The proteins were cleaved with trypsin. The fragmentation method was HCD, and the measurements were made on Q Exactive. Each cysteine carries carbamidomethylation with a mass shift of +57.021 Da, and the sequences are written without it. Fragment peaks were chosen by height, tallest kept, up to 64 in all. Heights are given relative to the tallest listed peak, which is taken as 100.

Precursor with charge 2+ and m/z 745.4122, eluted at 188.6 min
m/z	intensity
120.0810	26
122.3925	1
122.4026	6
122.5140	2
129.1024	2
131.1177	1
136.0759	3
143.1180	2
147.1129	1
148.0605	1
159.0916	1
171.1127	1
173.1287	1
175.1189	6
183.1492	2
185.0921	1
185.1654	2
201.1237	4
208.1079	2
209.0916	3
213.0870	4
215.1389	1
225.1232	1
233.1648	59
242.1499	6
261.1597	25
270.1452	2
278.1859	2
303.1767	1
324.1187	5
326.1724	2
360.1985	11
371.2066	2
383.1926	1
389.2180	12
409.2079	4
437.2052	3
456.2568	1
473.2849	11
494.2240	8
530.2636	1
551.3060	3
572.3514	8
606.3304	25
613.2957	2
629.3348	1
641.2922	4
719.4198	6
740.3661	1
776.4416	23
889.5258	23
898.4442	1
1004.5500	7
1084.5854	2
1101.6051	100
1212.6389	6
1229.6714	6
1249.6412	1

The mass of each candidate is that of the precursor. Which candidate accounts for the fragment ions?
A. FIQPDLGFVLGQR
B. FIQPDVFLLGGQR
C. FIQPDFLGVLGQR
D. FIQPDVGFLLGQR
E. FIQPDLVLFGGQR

A, FIQPDLGFVLGQR.

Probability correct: 99%
Fragment annotation:
* 120.0810 = F immonium
* 143.1180 = int. LG-CO
* 171.1127 = int. LG
* 175.1189 = y1
* 185.0921 = int. PD-CO
* 213.0870 = int. PD
* 233.1648 = a2
* 242.1499 = int. IQ
* 261.1597 = b2
* 303.1767 = y2
* 326.1724 = int. PDL
* 360.1985 = y3
* 371.2066 = b3-H2O
* 383.1926 = int. PDLG
* 389.2180 = b3
* 456.2568 = y4-NH3
* 473.2849 = y4
* 530.2636 = int. PDLGF
* 551.3060 = y10(2+)
* 572.3514 = y5
* 606.3304 = y11-H2O(2+)
* 719.4198 = y6
* 776.4416 = y7
* 889.5258 = y8
* 1004.5500 = y9
* 1084.5854 = y10-NH3
* 1101.6051 = y10
* 1212.6389 = y11-NH3
* 1229.6714 = y11